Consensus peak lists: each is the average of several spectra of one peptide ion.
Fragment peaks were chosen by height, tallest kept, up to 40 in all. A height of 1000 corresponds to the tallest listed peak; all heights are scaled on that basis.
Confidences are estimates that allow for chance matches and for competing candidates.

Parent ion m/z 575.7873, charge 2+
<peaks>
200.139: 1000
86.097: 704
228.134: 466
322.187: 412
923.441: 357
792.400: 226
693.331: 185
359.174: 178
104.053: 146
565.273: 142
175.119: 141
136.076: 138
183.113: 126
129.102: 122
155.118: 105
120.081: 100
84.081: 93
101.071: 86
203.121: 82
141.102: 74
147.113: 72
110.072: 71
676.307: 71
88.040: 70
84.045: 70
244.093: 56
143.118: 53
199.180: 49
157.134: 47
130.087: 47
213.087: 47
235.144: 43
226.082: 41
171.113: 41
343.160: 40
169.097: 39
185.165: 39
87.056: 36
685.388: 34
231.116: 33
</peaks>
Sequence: NIMVQGADFR
Match confidence: 99%
Close rivals: nothing close
PTMs: none
Backbone bonds with an ion: 6 of 9
Peak assignments:
mz,ion
175.119,y1+ +R
322.187,y2+ +F
565.273,y5+ +GAD
693.331,y6+ +Q
792.400,y7+ +V
923.441,y8+ +M
228.134,b2+ +NI
359.174,b3+ +M
676.307,y6-NH3+
87.056,a1+
200.139,a2+
203.121,internal MV-CO
231.116,internal MV
244.093,internal GAD
84.045,immonium Q-NH3
86.097,immonium L/I
88.040,immonium D
101.071,immonium Q
104.053,immonium M
120.081,immonium F

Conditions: The biological source of the sample is Escherichia coli. Fragmentation type: HCD.